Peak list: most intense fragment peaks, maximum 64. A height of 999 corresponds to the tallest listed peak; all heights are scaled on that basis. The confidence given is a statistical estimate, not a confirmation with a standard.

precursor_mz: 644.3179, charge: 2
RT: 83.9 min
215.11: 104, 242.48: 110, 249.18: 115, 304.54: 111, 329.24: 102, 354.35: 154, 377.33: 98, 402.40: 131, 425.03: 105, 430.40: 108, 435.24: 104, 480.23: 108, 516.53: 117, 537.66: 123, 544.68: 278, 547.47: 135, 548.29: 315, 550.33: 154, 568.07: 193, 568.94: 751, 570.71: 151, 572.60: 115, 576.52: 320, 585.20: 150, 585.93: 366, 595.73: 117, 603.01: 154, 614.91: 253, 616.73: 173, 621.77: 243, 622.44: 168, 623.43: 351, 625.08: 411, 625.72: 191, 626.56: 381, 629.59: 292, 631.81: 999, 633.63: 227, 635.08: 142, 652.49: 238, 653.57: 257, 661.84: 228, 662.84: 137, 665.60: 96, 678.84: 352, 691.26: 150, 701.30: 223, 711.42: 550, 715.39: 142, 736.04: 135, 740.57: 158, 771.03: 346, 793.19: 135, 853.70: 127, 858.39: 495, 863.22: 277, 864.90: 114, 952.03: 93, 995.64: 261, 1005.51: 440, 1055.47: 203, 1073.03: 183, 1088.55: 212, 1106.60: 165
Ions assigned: 215.11: b2; 430.40: y3; 691.26: y5; 711.42: b7; 858.39: b8; 863.22: y7; 1005.51: b9; 1055.47: y9-H2O; 1088.55: b10-H2O; 1106.60: b10
Proposed sequence: TIPIDGNFFTY (near certain, 99%)
Mods: none; Intensity explained: 19%; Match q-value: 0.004; Protein match: Aldehyde dehydrogenase 1A1 (ALDH1A1, P00352); Location: 144-154; Neutral mass: 1286.621 Da; Cleavage: one end was not made by the enzyme; Stretches of unproven order: T1-I2, P3-I4, D5-G6

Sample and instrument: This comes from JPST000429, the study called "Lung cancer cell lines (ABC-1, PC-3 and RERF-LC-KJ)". The sample analysed here came from Homo sapiens. Conditions of this sample: strain: RERF-LC-KJ; material: cells; health: lung adenocarcinoma. Digestion enzyme: trypsin. Fragmentation by CID; spectra measured on LTQ Orbitrap. Low-resolution MS/MS; allow 0.5 m/z on fragment masses.